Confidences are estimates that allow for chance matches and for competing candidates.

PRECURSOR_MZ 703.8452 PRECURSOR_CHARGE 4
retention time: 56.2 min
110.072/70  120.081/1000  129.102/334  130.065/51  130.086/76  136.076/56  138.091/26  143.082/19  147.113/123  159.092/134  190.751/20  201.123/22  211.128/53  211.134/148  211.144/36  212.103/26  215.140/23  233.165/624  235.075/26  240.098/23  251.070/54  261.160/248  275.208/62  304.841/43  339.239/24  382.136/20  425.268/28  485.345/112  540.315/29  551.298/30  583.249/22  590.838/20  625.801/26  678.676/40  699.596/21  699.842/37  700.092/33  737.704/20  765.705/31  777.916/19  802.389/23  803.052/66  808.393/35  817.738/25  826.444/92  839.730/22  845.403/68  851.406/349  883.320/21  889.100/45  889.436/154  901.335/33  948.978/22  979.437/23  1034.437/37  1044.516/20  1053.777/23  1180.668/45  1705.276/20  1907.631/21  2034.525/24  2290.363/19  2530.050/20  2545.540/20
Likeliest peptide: FLEQFDHEDPSTWTTEHNIPLKK 0.99
Molecular formula: C128H186N32O40
Precursor error: +0.5 ppm
Explained intensity: 71%
Protein match: 4-hydroxy-3-methylbut-2-enyl diphosphate reductase (ispH, P54473)
Location: 283-305
Protein's organism: Bacillus subtilis
Measured neutral mass: 2811.352 Da
Order not shown by the fragments: F5-D9, S11-W13, T15-E16, H17-I19, P20-L21
Peak annotations:
Imm-H	110.072
Imm-F	120.081
y1-18	129.102
y1-17	130.086
y1	147.113
Imm-W	159.092
internal IP	211.144
a2	233.165
b2	261.160
y2	275.208
internal PLK	339.239
internal DHE	382.136
y7^2	425.268
y4	485.345
y9^2	540.315
y14^3	551.298
y10^2	590.838
y19^3	765.705
y13^2	777.916
y20^3	808.393
y14^2	826.444
y21^3	851.406
y22^3	889.100
y10	1180.668

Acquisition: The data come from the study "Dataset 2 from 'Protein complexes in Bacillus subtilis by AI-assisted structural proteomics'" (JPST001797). This one is from Bacillus subtilis subsp. subtilis str. 168. Conditions of this sample: strain: 168; material: cell debris (insoluble fraction); treatment: in-cell crosslinking with DSSO; fraction: SCX 14. Digestion: trypsin. Tandem mass spectra were obtained on Q Exactive HF.